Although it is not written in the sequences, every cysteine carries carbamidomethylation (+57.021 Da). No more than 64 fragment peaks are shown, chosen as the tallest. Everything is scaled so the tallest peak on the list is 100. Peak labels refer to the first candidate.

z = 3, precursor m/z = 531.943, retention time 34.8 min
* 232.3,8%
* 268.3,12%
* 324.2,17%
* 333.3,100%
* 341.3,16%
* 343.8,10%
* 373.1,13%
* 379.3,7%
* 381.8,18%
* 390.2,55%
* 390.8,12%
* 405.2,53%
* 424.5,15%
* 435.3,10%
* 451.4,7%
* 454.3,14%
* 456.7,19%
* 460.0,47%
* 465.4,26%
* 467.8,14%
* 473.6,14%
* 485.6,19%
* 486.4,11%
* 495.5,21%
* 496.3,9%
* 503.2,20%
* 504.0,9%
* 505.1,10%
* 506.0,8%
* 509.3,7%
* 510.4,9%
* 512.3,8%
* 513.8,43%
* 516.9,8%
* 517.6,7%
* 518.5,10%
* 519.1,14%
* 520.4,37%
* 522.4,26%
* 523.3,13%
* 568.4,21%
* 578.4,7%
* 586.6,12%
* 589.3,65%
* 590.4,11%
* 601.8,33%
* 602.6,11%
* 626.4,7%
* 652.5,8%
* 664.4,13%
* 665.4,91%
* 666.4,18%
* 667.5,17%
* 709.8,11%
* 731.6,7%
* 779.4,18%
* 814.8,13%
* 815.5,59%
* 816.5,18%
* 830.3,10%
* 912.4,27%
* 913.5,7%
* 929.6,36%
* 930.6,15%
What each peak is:
y2 268.3
y3 405.2
y4 568.4
y5 665.4
y5^2 333.3
y6 779.4
y6^2 390.2
y8^2 503.2
y11^3 460.0
b3 379.3
b5 589.3
b6^2 343.8
b7 815.5
b8 929.6
b8^2 465.4
b9^2 513.8
b5 13C 590.4
y5 13C 666.4
b7 13C 816.5
b8 13C 930.6
Interpretation: TDR[+6.0201]PLPENPYHSR[+6.0201] (confidence 99%)
Calculated mass: 1592.8098 Da
Explained intensity: 55%
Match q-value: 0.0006
Organism: Mus musculus
Observed mass: 1592.807 Da
Order taken from the database: T1-D2, P4-L5, S12-R13

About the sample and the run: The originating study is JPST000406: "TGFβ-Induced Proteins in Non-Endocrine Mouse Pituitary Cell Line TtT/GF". The specimen is from Mus musculus. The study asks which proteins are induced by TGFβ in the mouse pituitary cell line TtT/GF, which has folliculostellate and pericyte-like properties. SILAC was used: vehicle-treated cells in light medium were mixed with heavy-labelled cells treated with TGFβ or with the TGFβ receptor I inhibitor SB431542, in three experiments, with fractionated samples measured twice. Experimental condition: strain: TtT/GF; material: cultured cells; silac mix: vehicle (light) and TGFβ (heavy); fraction: fraction 14. Protein cleavage by trypsin. The instrument used was LTQ Orbitrap. The fragment scans are low resolution (about ±0.5 m/z).